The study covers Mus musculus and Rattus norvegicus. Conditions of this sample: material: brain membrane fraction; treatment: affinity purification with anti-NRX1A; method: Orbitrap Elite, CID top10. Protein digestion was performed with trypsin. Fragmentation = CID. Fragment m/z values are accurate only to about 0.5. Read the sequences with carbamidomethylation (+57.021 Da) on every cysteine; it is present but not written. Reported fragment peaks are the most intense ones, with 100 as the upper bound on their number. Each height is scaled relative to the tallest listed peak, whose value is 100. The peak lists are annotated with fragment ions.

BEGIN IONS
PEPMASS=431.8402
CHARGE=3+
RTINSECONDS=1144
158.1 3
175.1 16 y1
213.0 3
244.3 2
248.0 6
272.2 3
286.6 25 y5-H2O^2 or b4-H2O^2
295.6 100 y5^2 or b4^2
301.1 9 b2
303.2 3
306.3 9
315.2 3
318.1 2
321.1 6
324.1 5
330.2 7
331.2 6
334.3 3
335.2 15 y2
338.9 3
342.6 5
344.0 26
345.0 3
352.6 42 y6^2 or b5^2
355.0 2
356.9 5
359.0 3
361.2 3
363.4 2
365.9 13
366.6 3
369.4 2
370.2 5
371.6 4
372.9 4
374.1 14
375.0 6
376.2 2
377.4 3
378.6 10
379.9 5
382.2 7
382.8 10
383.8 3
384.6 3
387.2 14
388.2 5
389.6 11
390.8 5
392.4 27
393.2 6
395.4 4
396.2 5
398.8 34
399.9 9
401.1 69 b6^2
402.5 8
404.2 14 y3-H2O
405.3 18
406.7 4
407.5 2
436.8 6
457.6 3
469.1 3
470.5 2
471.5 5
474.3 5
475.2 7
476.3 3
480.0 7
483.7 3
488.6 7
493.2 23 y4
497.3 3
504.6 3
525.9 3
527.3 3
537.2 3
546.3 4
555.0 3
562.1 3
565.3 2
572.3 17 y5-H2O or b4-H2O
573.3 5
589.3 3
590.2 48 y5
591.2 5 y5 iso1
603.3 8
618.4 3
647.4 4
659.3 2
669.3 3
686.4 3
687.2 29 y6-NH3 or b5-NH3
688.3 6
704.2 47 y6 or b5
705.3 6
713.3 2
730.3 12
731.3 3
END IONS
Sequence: YHCENPASCR
Estimated probability: 99%
PTMs: only the fixed ones
Mass error: -3.0 ppm
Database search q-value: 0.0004
Stretches of unproven order: Y1-H2, C3-N5, A7-S8